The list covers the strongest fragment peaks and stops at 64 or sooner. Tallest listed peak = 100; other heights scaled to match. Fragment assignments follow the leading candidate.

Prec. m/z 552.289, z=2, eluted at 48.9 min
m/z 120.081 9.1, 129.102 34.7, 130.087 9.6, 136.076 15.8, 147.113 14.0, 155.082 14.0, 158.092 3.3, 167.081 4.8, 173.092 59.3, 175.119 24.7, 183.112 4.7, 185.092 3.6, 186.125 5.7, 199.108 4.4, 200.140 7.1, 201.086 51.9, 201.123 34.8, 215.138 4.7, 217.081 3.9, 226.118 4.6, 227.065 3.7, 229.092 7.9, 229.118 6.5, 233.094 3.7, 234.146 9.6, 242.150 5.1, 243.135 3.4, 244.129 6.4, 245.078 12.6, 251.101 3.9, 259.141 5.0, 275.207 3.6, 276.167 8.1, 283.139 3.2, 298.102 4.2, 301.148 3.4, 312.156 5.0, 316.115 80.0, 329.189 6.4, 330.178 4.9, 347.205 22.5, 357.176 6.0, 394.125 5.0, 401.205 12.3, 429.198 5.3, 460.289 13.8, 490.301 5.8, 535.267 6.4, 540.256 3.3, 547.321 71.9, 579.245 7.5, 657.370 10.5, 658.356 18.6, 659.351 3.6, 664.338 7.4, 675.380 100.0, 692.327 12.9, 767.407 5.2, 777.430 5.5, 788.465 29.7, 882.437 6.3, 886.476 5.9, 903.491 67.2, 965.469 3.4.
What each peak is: 175.12 y1 +R; 276.17 y2 +T; 347.21 y3 +A; 460.29 y4 +I; 547.32 y5 +S; 675.38 y6 +Q; 788.47 y7 +I; 903.49 y8 +D; 201.09 b2 +AE; 316.12 b3 +D; 429.20 b4 +I; 158.09 y1-NH3; 259.14 y2-NH3; 330.18 y3-NH3; 657.37 y6-H2O; 658.36 y6-NH3; 298.10 b3-H2O; 173.09 a2; 401.21 a4; 183.11 SI-H2O internal; 201.12 SI internal; 217.08 ED-CO internal; 227.07 ED-H2O internal; 229.12 DI internal; 242.15 IQ internal; 245.08 ED internal; 357.18 DIQ internal
Potential peptides:
1. AEDIQSIATR, confident
Modifications: none; Calculated monoisotopic mass: 1102.5619 Da; Intensity explained: 72%; Cleavages seen: 8 of 9; Protein match: Uncharacterized protein (101742613, A0A8R2AQY0); Position in protein: 314-323; Taxon: Bombyx mori
Likely interfering peptide: IGKDYDIEMNM(+15.99)DNYTNKK [z=4] - 147.11 y1; 275.21 y2; 490.30 y4; 692.33 b6; 767.41 y6; 882.44 y7

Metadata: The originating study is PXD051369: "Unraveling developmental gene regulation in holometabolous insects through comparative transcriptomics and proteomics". This one is from Bombyx mori. Experimental condition: material: whole animal; time: pupa, day 3 post-pupation; stage: pupa. The proteins were cleaved with trypsin. Data were collected with HCD fragmentation on Orbitrap Exploris 480.